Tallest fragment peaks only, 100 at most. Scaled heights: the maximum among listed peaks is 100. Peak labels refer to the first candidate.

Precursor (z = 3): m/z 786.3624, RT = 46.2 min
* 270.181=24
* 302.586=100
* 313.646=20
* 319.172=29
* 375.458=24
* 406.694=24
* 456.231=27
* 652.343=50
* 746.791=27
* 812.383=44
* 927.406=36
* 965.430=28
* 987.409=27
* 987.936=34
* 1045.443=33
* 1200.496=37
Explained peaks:
- 319.172: y3
- 456.231: y4
- 812.383: y7
- 406.694: y7++
- 927.406: y8
- 270.181: b3
Leading candidate: GVLNWNDTEKSWDC(+57.02)PVHGSR - good
Mods: carbamidomethylation on C14
Formula: C101H149N31O33S
Precursor mass error: -0.0 ppm

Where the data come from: This sample is of Aspergillus brasiliensis CBS 101740 origin. Sample details: strain: CBS 101740; material: conidia; treatment: untreated control; dose: 0 J/cm2. Protease for the digest: trypsin. Analysis was carried out on Q Exactive HF.